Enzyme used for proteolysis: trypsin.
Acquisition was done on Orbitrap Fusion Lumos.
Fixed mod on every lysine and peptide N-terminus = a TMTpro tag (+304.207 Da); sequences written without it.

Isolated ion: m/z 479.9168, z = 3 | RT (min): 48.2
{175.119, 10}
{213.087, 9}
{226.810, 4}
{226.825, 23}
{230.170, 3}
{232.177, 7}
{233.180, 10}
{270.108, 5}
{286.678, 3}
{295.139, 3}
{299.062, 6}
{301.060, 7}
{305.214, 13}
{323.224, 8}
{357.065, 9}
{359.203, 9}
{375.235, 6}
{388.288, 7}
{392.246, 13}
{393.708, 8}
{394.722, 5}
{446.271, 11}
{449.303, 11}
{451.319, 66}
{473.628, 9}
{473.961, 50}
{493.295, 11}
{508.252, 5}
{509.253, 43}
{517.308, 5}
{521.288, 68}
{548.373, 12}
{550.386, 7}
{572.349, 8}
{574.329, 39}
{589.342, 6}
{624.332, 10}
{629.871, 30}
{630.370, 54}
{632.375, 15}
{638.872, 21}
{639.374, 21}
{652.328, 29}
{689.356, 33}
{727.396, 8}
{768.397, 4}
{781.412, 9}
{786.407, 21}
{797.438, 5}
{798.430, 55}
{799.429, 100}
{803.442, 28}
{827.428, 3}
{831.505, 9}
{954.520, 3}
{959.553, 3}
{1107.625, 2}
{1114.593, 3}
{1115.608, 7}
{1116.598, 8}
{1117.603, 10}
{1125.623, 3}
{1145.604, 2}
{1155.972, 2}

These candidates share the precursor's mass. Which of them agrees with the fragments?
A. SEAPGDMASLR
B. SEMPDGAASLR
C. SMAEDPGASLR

SEMPDGAASLR, labeled B. Matched b and y ions stand at 5 for A, 11 for B and 4 for C.

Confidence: 99%
Annotated peaks:
175.119 → y1+
270.108 → int PDG
305.214 → cleaved tag
375.235 → y3+
392.246 → b1+
393.708 → y8++
446.271 → y4+
493.295 → a2+
517.308 → y5+
521.288 → b2+
574.329 → y6+
624.332 → a3+
652.328 → b3+
689.356 → y7+
768.397 → y8-H2O+
786.407 → y8+